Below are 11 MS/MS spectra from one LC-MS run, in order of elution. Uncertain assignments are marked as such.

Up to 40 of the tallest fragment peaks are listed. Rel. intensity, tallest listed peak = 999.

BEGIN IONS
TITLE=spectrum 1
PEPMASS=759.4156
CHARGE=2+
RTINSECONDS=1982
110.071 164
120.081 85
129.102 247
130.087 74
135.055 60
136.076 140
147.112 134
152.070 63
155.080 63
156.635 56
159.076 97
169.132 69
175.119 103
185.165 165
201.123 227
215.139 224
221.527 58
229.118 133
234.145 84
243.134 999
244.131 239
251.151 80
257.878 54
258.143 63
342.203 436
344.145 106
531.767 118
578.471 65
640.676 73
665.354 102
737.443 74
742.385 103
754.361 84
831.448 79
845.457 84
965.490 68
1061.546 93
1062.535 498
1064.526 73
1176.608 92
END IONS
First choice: IEVLPYHNLGAYK picked at isotope +1 (confidence 99%)
PTMs: none
Theoretical neutral mass: 1515.8086 Da
Explained intensity: 61%
Protein match: Pyruvate formate-lyase-activating enzyme (pflA, E6MHQ7)
Organism: Pseudoramibacter alactolyticus
Residues whose order the peaks leave open: I1-E2, Y6-H7, N8-Y12
Marked peaks:
Imm-H	110.071
y1-H2O	129.102
y1-NH3	130.087
Imm-Y	136.076
y1	147.112
EV-CO internal	201.123
a2	215.139
EV internal	229.118
b2	243.134
b3	342.203
y9^2	531.767
y6	665.354
y8	965.490
y9	1062.535

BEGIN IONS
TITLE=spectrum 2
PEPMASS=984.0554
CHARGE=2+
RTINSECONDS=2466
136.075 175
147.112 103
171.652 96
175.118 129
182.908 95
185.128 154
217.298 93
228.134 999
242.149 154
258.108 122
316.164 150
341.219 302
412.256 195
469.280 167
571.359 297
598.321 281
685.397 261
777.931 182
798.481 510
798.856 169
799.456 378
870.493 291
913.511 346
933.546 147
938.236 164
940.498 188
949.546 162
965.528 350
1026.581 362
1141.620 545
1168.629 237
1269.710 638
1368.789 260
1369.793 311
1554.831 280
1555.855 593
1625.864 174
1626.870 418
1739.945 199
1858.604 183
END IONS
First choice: VQIAGEVKDLDINPVISR picked at isotope +1 (confidence 99%)
PTMs: none
Theoretical neutral mass: 1965.0895 Da
Explained intensity: 69%
Protein match: 3-oxoacyl-[acyl-carrier-protein] synthase 2 (fabF, E6MHX3)
Organism: Pseudoramibacter alactolyticus
Residues whose order the peaks leave open: V1-Q2, P14-S17
Marked peaks:
y1	175.118
IA internal	185.128
b2	228.134
QI internal	242.149
AGE internal	258.108
b3	341.219
b4	412.256
b5	469.280
y5	571.359
b6	598.321
y6	685.397
y14^2	777.931
y7	798.481
y8	913.511
b9	940.498
y9	1026.581
y10	1141.620
b11	1168.629
y11	1269.710
y12	1368.789
y12 13C	1369.793
y14	1554.831
y15	1625.864
y15 13C	1626.870

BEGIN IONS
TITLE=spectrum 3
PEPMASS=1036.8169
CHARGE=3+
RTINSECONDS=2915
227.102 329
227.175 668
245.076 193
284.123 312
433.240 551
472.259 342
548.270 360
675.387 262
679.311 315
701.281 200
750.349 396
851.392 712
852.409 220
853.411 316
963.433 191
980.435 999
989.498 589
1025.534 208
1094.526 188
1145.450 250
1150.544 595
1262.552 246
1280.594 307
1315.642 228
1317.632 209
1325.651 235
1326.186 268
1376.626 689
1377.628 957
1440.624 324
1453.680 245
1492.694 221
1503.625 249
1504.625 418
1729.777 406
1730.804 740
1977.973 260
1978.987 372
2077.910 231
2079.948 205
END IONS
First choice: LIMNLGYSHPVEMEDPEGIETAMDGQTK picked at isotope +3 (confidence 90%)
PTMs: none
Theoretical neutral mass: 3104.4141 Da
Explained intensity: 55%
Protein match: Large ribosomal subunit protein uL6 (rplF, E6MHL1)
Organism: Pseudoramibacter alactolyticus
Residues whose order the peaks leave open: M3-N4, L5-D15, P16-E17, G18-I19, G25-K28
Marked peaks:
PE internal	227.102
b2	227.175
ED internal	245.076
PEG internal	284.123
y4	433.240
b4	472.259
y5	548.270
y6	679.311
PVEMED internal	701.281
y7	750.349
y8	851.392
y9	980.435
y11	1150.544
y12-NH3	1262.552
y13	1376.626
y13 13C	1377.628
b15	1729.777

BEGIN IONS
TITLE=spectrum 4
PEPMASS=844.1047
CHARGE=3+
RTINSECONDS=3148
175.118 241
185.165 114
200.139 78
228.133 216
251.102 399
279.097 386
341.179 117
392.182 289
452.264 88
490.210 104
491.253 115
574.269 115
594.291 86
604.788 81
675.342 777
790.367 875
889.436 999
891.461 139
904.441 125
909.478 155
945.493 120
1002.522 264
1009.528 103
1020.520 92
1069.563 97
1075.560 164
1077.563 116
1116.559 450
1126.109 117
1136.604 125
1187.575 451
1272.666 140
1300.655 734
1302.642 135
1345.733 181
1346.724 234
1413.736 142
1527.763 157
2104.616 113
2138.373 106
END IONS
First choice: DYIVQERPDAIINIVDGSNLER picked at isotope +1 (confidence 99%)
PTMs: none
Theoretical neutral mass: 2528.2871 Da
Explained intensity: 73%
Protein match: Ferrous iron transport protein B (feoB, E6MGV1)
Organism: Pseudoramibacter alactolyticus
Residues whose order the peaks leave open: D1-Y2, Q5-R7, P8-A10, G17-E21
Marked peaks:
y1	175.118
VQ-CO internal	200.139
VQ internal	228.133
a2	251.102
b2	279.097
b3	392.182
b4	491.253
b10^2	594.291
y6	675.342
y7	790.367
y8	889.436
b7	904.441
y9	1002.522
y19^2	1069.563
y10	1116.559
y20^2	1126.109
b10	1187.575
b11	1300.655
b12	1413.736
b13	1527.763

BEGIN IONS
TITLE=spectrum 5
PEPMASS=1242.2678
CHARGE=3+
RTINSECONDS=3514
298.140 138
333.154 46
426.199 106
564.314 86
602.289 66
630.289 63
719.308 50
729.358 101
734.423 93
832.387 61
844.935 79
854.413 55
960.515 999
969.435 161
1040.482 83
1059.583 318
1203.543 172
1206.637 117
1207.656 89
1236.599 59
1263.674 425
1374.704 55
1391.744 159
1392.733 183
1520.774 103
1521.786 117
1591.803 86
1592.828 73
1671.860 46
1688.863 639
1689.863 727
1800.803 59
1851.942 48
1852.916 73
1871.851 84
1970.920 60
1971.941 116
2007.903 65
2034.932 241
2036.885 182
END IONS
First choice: AM[+15.9949]SDALNIPHGIGTYGADAYPAEQGFVPEAVFLER picked at isotope +2 (confidence 90%)
PTMs: oxidation on M2
Theoretical neutral mass: 3721.7723 Da
Explained intensity: 78%
Protein match: Alcohol dehydrogenase, iron-dependent (HMP0721_2053, E6MJ68)
Organism: Pseudoramibacter alactolyticus
Residues whose order the peaks leave open: A1-N7, P9-I12, G13-D18, P28-E29, A30-V31, F32-R35
Marked peaks:
PAE internal	298.140
QGF internal	333.154
PAEQ internal	426.199
y4	564.314
PAEQGF internal	630.289
b7	719.308
y6	734.423
b8	832.387
y15^2	844.935
y8	960.515
y9	1059.583
y10	1206.637
b12	1236.599
y11	1263.674
y12-NH3	1374.704
y12	1391.744
y13	1520.774
y13 13C	1521.786
y14	1591.803
y15-NH3	1671.860
y15	1688.863
y15 13C	1689.863
b18	1800.803
y16	1851.942
b19	1871.851
b20-CH4SO	1970.920
b20	2034.932

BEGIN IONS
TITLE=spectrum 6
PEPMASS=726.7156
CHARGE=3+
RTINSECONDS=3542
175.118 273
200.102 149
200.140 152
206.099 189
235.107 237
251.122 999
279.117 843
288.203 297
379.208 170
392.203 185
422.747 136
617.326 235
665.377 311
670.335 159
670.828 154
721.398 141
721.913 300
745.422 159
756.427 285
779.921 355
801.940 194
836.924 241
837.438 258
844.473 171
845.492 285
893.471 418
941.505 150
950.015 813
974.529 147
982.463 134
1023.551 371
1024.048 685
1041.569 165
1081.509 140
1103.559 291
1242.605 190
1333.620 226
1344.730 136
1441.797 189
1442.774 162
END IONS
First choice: MFILDEIRDAEVKAEEIR picked at isotope +1 (confidence 99%)
PTMs: none
Theoretical neutral mass: 2176.1198 Da
Explained intensity: 57%
Protein match: ATP synthase archaeal, H subunit (HMP0721_0819, E6MFQ8)
Organism: Pseudoramibacter alactolyticus
Residues whose order the peaks leave open: D5-E11, A14-E16
Marked peaks:
y1	175.118
KA internal	200.140
a2	251.122
b2	279.117
y2	288.203
b3	392.203
y7^2	422.747
y5	617.326
y6	745.422
y14^2	836.924
y7	844.473
y15^2	893.471
y16-NH3^2	941.505
y16^2	950.015
y17^2	1023.551
y17^2 13C	1024.048
b11	1333.620

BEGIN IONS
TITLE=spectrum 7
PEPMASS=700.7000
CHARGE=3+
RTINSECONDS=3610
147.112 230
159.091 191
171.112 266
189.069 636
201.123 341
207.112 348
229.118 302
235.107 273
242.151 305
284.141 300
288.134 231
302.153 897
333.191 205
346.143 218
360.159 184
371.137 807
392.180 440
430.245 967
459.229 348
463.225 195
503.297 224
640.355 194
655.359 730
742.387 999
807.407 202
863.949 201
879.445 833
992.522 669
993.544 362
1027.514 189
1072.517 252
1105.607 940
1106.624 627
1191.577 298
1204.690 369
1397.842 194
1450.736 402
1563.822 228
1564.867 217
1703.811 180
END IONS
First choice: MGLAYLDMVIIHSPQPWK picked at isotope +1 (confidence 99%)
PTMs: none
Theoretical neutral mass: 2098.0744 Da
Explained intensity: 74%
Protein match: Oxidoreductase, aldo/keto reductase family protein (HMP0721_2386, E6MK50)
Organism: Pseudoramibacter alactolyticus
Residues whose order the peaks leave open: M1-G2, D7-M8, P14-Q15
Marked peaks:
y1	147.112
Imm-W	159.091
GL internal	171.112
b2	189.069
LD-CO internal	201.123
y3-NH3^2	207.112
LD internal	229.118
AY internal	235.107
GLA internal	242.151
b3-H2O	284.141
b3	302.153
y2	333.191
DMV internal	346.143
LDM internal	360.159
YLD internal	392.180
y3	430.245
LDMV internal	459.229
y5	655.359
y6	742.387
y14^2	863.949
y7	879.445
y8	992.522
y9	1105.607
y10	1204.690
y12	1450.736
y13	1563.822

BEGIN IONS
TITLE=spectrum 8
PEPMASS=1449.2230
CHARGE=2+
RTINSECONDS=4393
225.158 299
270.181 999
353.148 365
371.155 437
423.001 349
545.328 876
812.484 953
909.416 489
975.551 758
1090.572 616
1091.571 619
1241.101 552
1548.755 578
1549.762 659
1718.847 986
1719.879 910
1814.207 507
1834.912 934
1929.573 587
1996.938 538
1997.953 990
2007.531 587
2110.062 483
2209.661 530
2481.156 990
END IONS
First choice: GIVFPGSEIYDGLAN[+0.9840]SWDYGPIGVEIK (confidence 75%); or GIVFPGSEIYDGLANSWDYGPIGVEIK picked at isotope +1 (confidence 15%)
Deamidation and a 13C precursor both add about 1 Da.
Protein match: Glycine--tRNA ligase (glyS, E6ME42)
Organism: Pseudoramibacter alactolyticus
Marked peaks (top candidate):
b3	270.181
PGSE internal	371.155
y5	545.328
y8	812.484
y17-NH3^2	909.416
y9	975.551
y10	1090.572
y10 13C	1091.571
y23^2	1241.101
y14	1549.762
y16	1719.879
y17	1834.912
y18	1997.953
y23	2481.156

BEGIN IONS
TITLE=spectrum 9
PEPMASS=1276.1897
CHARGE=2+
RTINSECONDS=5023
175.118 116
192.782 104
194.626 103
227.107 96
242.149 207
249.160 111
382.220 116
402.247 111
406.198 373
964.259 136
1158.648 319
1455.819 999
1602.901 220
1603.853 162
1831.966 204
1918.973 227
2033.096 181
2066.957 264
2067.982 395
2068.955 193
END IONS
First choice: YLELLSNDFPSITAAVSEVVNLR picked at isotope +1 (confidence 90%)
PTMs: none
Theoretical neutral mass: 2549.3377 Da
Explained intensity: 62%
Protein match: Fructose-1,6-bisphosphatase class 3 (fbp, E6MHN4)
Organism: Pseudoramibacter alactolyticus
Residues whose order the peaks leave open: Y1-E3, N7-D8, P10-I12, T13-V20, N21-L22
Marked peaks:
y1	175.118
AAV internal	242.149
a2	249.160
y3	402.247
b3	406.198
y11	1158.648
y14	1455.819
y15	1602.901
y17	1831.966
y18	1918.973

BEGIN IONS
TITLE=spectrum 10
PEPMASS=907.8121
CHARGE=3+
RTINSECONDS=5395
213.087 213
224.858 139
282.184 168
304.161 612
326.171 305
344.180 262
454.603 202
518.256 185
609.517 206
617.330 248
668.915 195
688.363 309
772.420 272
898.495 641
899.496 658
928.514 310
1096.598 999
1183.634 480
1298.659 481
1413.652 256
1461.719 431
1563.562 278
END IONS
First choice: ETLVTDIFNLIYDSPTPLAVVDER picked at isotope +1 (confidence 85%)
PTMs: none
Theoretical neutral mass: 2719.3956 Da
Explained intensity: 78%
Protein match: Quaternary amine transport ATP-binding protein (proV, E6MEC4)
Organism: Pseudoramibacter alactolyticus
Residues whose order the peaks leave open: E1-L3, V4-I7, F8-I11, P15-T16, P17-L18, V21-D22, E23-R24
Marked peaks:
b2-H2O	213.087
y2	304.161
b3-H2O	326.171
b3	344.180
y4	518.256
y5	617.330
y6	688.363
b7	772.420
y8	898.495
y8 13C	899.496
y10	1096.598
y11	1183.634
y12	1298.659
y13	1461.719

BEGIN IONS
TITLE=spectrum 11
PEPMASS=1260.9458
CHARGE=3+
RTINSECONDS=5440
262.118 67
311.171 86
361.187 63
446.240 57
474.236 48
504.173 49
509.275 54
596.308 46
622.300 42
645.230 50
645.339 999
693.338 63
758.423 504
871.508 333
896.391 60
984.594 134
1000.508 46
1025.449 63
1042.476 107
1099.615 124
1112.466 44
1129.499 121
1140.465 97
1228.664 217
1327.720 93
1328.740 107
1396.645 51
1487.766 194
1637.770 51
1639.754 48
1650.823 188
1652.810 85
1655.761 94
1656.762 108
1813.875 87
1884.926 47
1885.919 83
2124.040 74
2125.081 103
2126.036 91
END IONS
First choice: NFVNFAGYESPGLTSAPAAAYYC[+57.0215]VEDIILPMLER picked at isotope +2 (confidence 99%)
PTMs: carbamidomethylation on C23
Theoretical neutral mass: 3777.8059 Da
Explained intensity: 86%
Protein match: FAD dependent oxidoreductase (HMP0721_2298, E6MJW3)
Organism: Pseudoramibacter alactolyticus
Residues whose order the peaks leave open: N1-F2, G7-E9, P11-L13, T14-A16, P17-A19, P30-R34
Marked peaks:
b2	262.118
APAA internal	311.171
b3	361.187
PAAAY internal	474.236
C[+57.0215]VED internal	504.173
b5	622.300
y5	645.339
b6	693.338
y6	758.423
y7	871.508
b8-NH3	896.391
y8	984.594
b9-NH3	1025.449
b9	1042.476
y9	1099.615
b10-NH3	1112.466
b10	1129.499
y10	1228.664
y11	1327.720
b13	1396.645
y12	1487.766
b16-H2O	1637.770
y13	1650.823
y30^2	1652.810
b16	1655.761
b16 13C	1656.762
y14	1813.875
y15	1884.926
y15 13C	1885.919
y18	2124.040

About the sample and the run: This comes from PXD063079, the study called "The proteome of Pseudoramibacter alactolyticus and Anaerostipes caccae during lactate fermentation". Species listed for the study: Anaerostipes caccae and Pseudoramibacter alactolyticus. The sample: material: cells; time: mid-exponential phase. Proteolysis: trypsin. Fragmentation was carried out by HCD, with Q Exactive as the instrument.